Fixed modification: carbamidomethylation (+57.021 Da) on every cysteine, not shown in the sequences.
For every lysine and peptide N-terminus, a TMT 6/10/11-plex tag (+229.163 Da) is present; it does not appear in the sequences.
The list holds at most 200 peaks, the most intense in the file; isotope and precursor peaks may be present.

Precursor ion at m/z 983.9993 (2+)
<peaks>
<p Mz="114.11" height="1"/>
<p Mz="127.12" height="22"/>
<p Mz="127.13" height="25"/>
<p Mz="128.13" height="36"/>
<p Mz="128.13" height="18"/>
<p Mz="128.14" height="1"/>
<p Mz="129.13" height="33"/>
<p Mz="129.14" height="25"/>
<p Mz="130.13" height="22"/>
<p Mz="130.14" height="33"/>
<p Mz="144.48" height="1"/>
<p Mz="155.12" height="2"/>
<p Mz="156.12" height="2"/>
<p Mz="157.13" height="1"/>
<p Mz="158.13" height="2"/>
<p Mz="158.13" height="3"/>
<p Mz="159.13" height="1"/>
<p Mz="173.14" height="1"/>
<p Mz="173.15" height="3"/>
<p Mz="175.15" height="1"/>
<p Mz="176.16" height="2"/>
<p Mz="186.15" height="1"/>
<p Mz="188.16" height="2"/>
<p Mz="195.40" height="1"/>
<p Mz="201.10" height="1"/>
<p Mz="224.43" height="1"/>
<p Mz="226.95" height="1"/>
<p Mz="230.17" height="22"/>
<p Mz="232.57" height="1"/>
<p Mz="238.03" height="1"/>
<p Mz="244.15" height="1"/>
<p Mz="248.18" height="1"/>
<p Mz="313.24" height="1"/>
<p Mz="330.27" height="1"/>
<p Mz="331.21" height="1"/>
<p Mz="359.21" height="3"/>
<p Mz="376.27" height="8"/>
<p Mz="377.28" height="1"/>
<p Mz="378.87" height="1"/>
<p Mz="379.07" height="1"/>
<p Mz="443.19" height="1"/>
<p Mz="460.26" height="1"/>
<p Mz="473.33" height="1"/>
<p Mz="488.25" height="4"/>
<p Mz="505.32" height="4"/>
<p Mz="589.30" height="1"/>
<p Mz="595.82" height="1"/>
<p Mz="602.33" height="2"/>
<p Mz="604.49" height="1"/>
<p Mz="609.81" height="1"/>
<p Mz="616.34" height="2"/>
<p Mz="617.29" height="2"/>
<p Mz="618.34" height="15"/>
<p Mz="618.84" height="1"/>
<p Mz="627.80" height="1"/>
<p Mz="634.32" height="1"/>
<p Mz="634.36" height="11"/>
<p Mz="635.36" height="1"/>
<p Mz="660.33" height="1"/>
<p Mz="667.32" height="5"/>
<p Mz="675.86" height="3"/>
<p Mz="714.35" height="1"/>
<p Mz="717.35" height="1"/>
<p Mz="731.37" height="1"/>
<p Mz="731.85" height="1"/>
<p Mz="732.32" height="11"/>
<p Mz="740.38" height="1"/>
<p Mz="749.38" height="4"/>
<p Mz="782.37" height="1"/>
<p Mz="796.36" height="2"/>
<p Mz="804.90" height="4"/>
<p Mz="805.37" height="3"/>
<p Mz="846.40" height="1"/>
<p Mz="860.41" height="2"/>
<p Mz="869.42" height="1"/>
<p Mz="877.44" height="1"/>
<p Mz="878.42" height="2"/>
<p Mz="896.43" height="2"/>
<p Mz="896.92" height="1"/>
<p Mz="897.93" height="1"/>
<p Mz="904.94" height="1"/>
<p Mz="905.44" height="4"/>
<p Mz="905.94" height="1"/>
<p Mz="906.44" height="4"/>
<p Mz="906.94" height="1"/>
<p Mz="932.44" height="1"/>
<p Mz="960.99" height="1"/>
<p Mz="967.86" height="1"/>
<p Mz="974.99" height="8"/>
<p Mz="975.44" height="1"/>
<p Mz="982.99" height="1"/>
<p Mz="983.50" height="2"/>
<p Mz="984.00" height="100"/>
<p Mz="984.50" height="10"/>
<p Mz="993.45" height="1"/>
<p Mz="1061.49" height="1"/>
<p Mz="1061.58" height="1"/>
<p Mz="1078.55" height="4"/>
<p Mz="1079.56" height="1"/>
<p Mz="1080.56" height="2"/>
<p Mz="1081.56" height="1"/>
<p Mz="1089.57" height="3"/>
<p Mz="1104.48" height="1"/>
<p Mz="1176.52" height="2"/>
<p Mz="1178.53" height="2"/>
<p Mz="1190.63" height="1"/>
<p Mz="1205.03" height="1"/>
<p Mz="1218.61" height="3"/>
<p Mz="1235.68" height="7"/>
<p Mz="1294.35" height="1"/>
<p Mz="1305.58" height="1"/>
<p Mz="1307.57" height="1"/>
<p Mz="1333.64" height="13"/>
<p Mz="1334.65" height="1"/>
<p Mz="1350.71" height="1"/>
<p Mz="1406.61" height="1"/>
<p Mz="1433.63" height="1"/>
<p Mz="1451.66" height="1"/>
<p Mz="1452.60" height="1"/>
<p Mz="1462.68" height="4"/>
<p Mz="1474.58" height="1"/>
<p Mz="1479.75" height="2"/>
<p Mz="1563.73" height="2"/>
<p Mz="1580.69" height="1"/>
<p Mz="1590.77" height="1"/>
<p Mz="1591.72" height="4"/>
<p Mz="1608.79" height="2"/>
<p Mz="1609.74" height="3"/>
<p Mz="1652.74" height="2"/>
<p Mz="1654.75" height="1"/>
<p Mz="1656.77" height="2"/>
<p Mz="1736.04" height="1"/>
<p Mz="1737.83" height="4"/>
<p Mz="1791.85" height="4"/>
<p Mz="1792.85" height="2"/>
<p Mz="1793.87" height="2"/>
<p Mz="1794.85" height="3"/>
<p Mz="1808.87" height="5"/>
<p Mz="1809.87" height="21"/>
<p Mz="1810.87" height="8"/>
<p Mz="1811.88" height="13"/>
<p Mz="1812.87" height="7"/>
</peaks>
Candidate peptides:
- EEEDKEDEEK (99%)
Monoisotopic mass: 1965.9987 Da
Intensity explained: 75%
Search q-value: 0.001
Precursor neutral mass: 1965.984 Da
Order not shown by the fragments: none
Fragment ions: reporter ion at 127.12 | reporter ion at 127.13 | reporter ion at 128.13 | reporter ion at 128.13 | reporter ion at 128.14 | reporter ion at 129.13 | reporter ion at 129.14 | reporter ion at 130.13 | reporter ion at 130.14 | whole tag at 230.17 | a1 at 331.21 | b1 at 359.21 | y1 at 376.27 | y1 13C at 377.28 | a2 at 460.26 | b2 at 488.25 | y2 at 505.32 | a3 at 589.30 | internal-EDK at 602.33 | b6 2+ at 609.81 | y3-H2O at 616.34 | b3 at 617.29 | y6 2+ at 618.34 | y6 2+ 13C at 618.84 | y3 at 634.36 | y3 13C at 635.36 | b7 2+ at 667.32 | y7 2+ at 675.86 | internal-DKED at 717.35 | y4-H2O at 731.37 | b8 2+ at 731.85 | b4 at 732.32 | y8 2+ at 740.38 | y4 at 749.38 | b9 2+ at 796.36 | y9 2+ at 804.90 | y5-H2O at 860.41 | y5 at 878.42 | parent-H2O 2+ at 974.99 | parent 2+ at 984.00 | parent 2+ 13C at 984.50 | a5 at 1061.58 | b5 at 1089.57 | a6 at 1190.63 | b6 at 1218.61 | y6 at 1235.68 | b7 at 1333.64 | b7 13C at 1334.65 | y7 at 1350.71 | b8 at 1462.68 | y8 at 1479.75 | a9 at 1563.73 | y9-H2O at 1590.77 | b9 at 1591.72 | y9 at 1608.79

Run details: Protein cleavage by trypsin. Fragmentation was carried out by HCD.